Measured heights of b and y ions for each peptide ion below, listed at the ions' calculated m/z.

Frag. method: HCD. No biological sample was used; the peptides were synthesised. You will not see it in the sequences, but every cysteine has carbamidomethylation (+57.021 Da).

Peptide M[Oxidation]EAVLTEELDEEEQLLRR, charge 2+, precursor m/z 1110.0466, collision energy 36
175.119 93 y1, 277.085 58 b2, 331.220 4 y2, 348.122 100 b3, 444.304 6 y3, 447.191 26 b4, 557.388 4 y4, 560.275 5 b5
594.304 7 y9 2+, 650.846 28 y10 2+, 685.447 23 y5, 715.368 26 y11 2+, 779.889 13 y12 2+, 814.489 17 y6, 830.413 11 y13 2+, 886.955 14 y14 2+
936.489 11 y15 2+, 943.532 13 y7, 972.008 38 y16 2+, 1036.529 19 y17 2+, 1072.575 41 y8, 1187.601 7 y9, 1300.686 8 y10, 1659.818 8 y13
1772.902 10 y14

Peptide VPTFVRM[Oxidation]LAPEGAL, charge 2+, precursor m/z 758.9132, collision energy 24
132.102 3 y1, 197.128 5 b2, 203.139 3 y2, 260.160 3 y3, 298.176 4 b3, 389.203 1 y4, 424.228 1 b7 2+, 445.245 4 b4
480.770 1 b8 2+, 486.256 100 y5, 487.260 11 y9 2+, 516.289 8 b9 2+, 544.313 3 b5, 557.293 14 y6, 564.815 3 b10 2+, 610.329 1 y11 2+
629.337 14 b11 2+, 657.847 22 b12 2+, 660.853 1 y12 2+, 670.377 1 y7, 693.366 43 b13 2+, 709.379 15 y13 2+, 817.412 1 y8, 847.449 1 b7
960.534 11 b8, 973.514 5 y9, 1031.571 75 b9, 1072.582 3 y10, 1219.650 3 y11, 1257.666 4 b11, 1314.688 2 b12, 1320.698 4 y12
1385.725 1 b13, 1417.751 1 y13

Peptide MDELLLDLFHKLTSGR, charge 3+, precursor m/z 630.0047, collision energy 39
175.119 50 y1, 232.140 5 y2, 247.075 99 b2, 319.172 12 y3, 331.203 6 y6 2+, 376.117 72 b3, 399.733 51 y7 2+, 420.220 39 y4
473.267 16 y8 2+, 489.201 12 b4, 529.809 24 y9 2+, 533.304 82 y5, 587.322 37 y10 2+, 643.864 44 y11 2+, 661.399 100 y6, 700.406 29 y12 2+
756.948 12 y13 2+, 798.458 89 y7, 878.983 6 y15 2+, 945.526 56 y8, 1058.611 27 y9, 1173.637 54 y10, 1286.722 22 y11, 1399.806 6 y12

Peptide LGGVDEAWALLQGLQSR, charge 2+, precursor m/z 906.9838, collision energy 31
171.113 4 b2, 175.119 5 y1, 228.134 17 b3, 262.151 11 y2, 327.203 7 b4, 390.210 17 y3, 442.230 11 b5, 503.294 8 y4
560.315 49 y5, 571.272 5 b6, 642.309 16 b7, 688.374 50 y6, 801.458 64 y7, 828.389 10 b8, 899.426 20 b9, 914.542 62 y8
985.579 100 y9, 1012.510 10 b10, 1125.594 5 b11, 1171.658 81 y10, 1242.695 38 y11, 1253.652 3 b12, 1371.738 16 y12, 1486.765 30 y13

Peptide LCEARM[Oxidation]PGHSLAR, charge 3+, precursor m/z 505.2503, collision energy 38
175.119 58 y1, 246.156 10 y2, 274.122 25 b2, 292.169 25 y5 2+, 315.655 5 b5 2+, 320.680 3 y6 2+, 359.240 24 y3, 369.206 14 y7 2+
389.173 6 b6 2+, 403.165 3 b3, 442.724 2 y8 2+, 446.272 100 y4, 534.739 2 b9 2+, 556.293 20 y10 2+, 578.255 2 b10 2+, 583.331 44 y5
620.814 34 y11 2+, 630.303 12 b5, 640.353 21 y6, 700.830 44 y12 2+, 737.405 63 y7, 777.338 5 b6, 884.441 5 y8, 931.412 7 b8

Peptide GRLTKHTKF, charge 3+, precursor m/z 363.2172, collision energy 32
166.086 100 y1, 214.130 74 b2, 266.648 41 y4 2+, 294.181 32 y2, 327.214 24 b3, 428.262 40 b4, 461.783 21 b8 2+, 532.288 26 y4
556.357 89 b5

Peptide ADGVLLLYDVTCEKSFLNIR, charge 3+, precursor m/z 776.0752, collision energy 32
175.119 18 y1, 187.071 15 b2, 244.093 49 b3, 288.203 6 y2, 343.161 28 b4, 402.246 10 y3, 456.245 20 b5, 515.330 6 y4
569.329 11 b6, 583.803 7 y9 2+, 634.327 21 y10 2+, 662.398 10 y5, 683.861 26 y11 2+, 741.375 34 y12 2+, 749.430 28 y6, 822.906 90 y13 2+
877.525 17 y7, 879.448 100 y14 2+, 935.990 76 y15 2+, 992.532 67 y16 2+, 1006.568 12 y8, 1042.066 2 y17 2+, 1070.577 5 y18 2+, 1166.599 19 y9
1267.646 29 y10, 1366.715 8 y11, 1481.742 9 y12